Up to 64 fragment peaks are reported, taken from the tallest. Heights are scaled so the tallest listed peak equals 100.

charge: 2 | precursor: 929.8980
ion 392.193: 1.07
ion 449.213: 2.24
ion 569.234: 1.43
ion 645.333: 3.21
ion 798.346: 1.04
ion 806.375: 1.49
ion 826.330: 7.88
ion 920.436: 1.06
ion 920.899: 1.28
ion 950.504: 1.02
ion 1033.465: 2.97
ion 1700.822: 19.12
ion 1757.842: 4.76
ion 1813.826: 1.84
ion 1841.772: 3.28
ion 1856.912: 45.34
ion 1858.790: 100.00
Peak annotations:
  392.193 y3 +MNK
  449.213 y4 +G
  645.333 y6 +PV
  1033.465 y9 +PMC[+57.0215]
  569.234 b5
  826.330 b7 +QE
  920.899 precursor-H2O²⁺
Top candidate: HSQTDQEPMC[+57.0215]PVGMNK (confidence 0.90)
PTMs: carbamidomethylation on C10; Molecular formula: C74H119N23O27S3; Calculated monoisotopic mass: 1857.7808 Da; Intensity explained: 10%; Bond coverage: 5 of 15; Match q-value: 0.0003; Taxon: Mus musculus; Measured neutral mass: 1857.781 Da; Residues whose order the peaks leave open: H1-D5, Q6-E7, P8-C10, P11-V12, M14-K16

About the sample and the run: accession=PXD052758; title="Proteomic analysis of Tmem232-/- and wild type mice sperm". The sample originates from Mus musculus. Conditions of this sample: material: sperm from caudal epididymis; time: 8 weeks old; multiplexed genotypes: Tmem232 knockout and wild type. Proteolysis: trypsin. Instrument for these spectra: timsTOF Pro. Fragments with a clear isotope pattern were recalculated as singly charged ions.